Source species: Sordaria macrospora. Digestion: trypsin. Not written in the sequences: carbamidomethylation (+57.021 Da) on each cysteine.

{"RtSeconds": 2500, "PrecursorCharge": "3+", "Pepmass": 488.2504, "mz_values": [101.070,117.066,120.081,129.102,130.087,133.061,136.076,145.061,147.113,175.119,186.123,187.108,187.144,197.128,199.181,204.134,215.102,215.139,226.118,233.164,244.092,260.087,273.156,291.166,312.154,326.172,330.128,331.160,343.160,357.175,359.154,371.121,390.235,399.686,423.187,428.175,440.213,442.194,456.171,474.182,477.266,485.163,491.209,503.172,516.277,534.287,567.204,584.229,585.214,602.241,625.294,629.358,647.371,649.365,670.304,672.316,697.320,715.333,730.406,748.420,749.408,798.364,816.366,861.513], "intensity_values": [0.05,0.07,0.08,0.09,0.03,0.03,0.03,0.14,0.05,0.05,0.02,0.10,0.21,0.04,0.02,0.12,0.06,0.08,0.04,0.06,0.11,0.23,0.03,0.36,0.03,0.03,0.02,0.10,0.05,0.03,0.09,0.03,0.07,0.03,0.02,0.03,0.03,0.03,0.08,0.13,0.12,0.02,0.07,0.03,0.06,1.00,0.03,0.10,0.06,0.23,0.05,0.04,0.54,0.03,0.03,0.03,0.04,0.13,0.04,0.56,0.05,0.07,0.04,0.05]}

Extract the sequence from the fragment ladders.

Precursor record: m/z 488.2504 | charge 3+ | neutral mass 1461.729 Da.

For the y series, read from the C-terminus and start from water plus a proton (19.018):
y1 147.113: +128.095 = K
y2 204.134: +57.021 = G
y3 291.166: +87.032 = S
y4 390.235: +99.069 = V
y5 477.266: +87.031 = S
y6 534.287: +57.021 = G
y7 647.371: +113.084 = L/I
y8 748.420: +101.049 = T
From the last y ion up to MH+: 714.32 = a gap, left open

b ions read from the N-terminal end; the starting point is a proton (1.007):
b2 145.061: +144.054 = a gap (could be G + S, in either order)
b3 260.087: +115.026 = D
b4 359.154: +99.067 = V
b5 474.182: +115.028 = D
b6 602.241: +128.059 = Q
b8 816.366: +214.125 = a gap (could be L/I + T, in either order)

Given the precursor mass, the b ion at 602.241 and the y ion at 748.420 break bonds that are 113.08 apart: L/I

Putting the steps together: (144.054 Da)DVDQLTLGSVSGK. This is not a full sequence. L is written for L/I.

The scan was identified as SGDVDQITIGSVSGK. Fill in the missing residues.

SG accounts for the 144.054 gap (calc. 144.053).
The whole peptide comes to 1461.731 Da, against 1461.729 measured.

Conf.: firm
Assigned peaks: 534.287 y6, 748.420 y8, 647.371 y7, 291.166 y3, 260.087 b3, 602.241 b6, 187.144 IT-CO internal, 145.061 b2, 474.182 b5, 477.266 y5, 204.134 y2, 244.092 DQ internal, 584.229 b6-H2O, 187.108 y2-NH3, 331.160 a4, 359.154 b4, 129.102 y1-H2O, 456.171 b5-H2O, 215.139 IT internal, 117.066 a2, 390.235 y4, 798.364 b8-H2O, 215.102 DV internal, 516.277 y6-H2O, 585.214 b6-NH3, 147.113 y1, 343.160 VDQ internal, 101.070 imm Q, 697.320 b7-H2O, 816.366 b8, 197.128 IT-H2O internal, 730.406 y8-H2O, 629.358 y7-H2O, 357.175 DQI internal, 130.087 y1-NH3, 273.156 y3-H2O, 186.123 y2-H2O, 330.128 DVD internal